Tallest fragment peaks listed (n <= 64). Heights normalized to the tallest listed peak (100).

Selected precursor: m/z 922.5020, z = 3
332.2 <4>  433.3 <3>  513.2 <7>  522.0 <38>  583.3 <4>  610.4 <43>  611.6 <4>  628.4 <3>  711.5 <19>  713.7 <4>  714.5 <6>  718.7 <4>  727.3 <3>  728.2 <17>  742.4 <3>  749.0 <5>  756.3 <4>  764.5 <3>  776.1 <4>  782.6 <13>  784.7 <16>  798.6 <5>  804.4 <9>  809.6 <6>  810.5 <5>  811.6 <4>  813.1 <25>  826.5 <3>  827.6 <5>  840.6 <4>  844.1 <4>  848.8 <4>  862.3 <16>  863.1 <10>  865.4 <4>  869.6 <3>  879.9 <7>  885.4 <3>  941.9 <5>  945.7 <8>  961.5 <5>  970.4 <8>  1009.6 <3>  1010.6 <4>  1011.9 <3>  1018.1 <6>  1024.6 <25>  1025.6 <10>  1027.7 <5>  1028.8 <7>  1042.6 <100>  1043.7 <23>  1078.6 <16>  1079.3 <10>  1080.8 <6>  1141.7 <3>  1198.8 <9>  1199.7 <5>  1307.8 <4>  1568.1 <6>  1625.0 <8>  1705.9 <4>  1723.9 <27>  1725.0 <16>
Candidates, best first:
1. ELNNEILGPVVQ[Deamidated]FLGVPYATPPLGAR, tentative
2. ELNN[Deamidated]EILGPVVQFLGVPYATPPLGAR, doubtful
3. ELN[Deamidated]NEILGPVVQFLGVPYATPPLGAR, doubtful
Peaks accounted for, taking the likeliest candidate:
332.2 <4>(none)  433.3 <3>(none)  513.2 <7>(y5)  522.0 <38>(y10^2)  583.3 <4>(b5-NH3)  610.4 <43>(y6)  611.6 <4>(y6 13C)  628.4 <3>(none)  711.5 <19>(y7)  713.7 <4>(none)  714.5 <6>(none)  718.7 <4>(none)  727.3 <3>(none)  728.2 <17>(b13^2)  742.4 <3>(none)  749.0 <5>(none)  756.3 <4>(none)  764.5 <3>(y8-H2O)  776.1 <4>(none)  782.6 <13>(y8)  784.7 <16>(b14^2)  798.6 <5>(none)  804.4 <9>(b15-H2O^2 or b15-NH3^2)  809.6 <6>(none)  810.5 <5>(none)  811.6 <4>(none)  813.1 <25>(b15^2)  826.5 <3>(b7)  827.6 <5>(none)  840.6 <4>(none)  844.1 <4>(y16^2)  848.8 <4>(none)  862.3 <16>(b16^2)  863.1 <10>(none)  865.4 <4>(none)  869.6 <3>(none)  879.9 <7>(none)  885.4 <3>(none)  941.9 <5>(none)  945.7 <8>(y9)  961.5 <5>(none)  970.4 <8>(none)  1009.6 <3>(none)  1010.6 <4>(none)  1011.9 <3>(none)  1018.1 <6>(y20-H2O^2)  1024.6 <25>(y10-H2O)  1025.6 <10>(y10-H2O 13C)  1027.7 <5>(none)  1028.8 <7>(none)  1042.6 <100>(y10)  1043.7 <23>(y10 13C)  1078.6 <16>(b20^2)  1079.3 <10>(none)  1080.8 <6>(none)  1141.7 <3>(y11)  1198.8 <9>(y12)  1199.7 <5>(y12 13C)  1307.8 <4>(b12)  1568.1 <6>(none)  1625.0 <8>(b15)  1705.9 <4>(none)  1723.9 <27>(b16)  1725.0 <16>(b16 13C)

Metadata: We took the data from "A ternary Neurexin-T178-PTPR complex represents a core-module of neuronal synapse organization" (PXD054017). Organisms in this study: Mus musculus and Rattus norvegicus. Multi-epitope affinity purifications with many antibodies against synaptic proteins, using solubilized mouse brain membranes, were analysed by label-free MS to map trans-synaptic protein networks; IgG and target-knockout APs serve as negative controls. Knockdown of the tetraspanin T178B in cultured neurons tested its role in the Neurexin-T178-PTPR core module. Sample details: material: brain membrane fraction; treatment: affinity purification with anti-GBRA1; method: Orbitrap Elite, CID top10. For digestion, trypsin was used. MS2 resolution: low (0.5 m/z tolerance).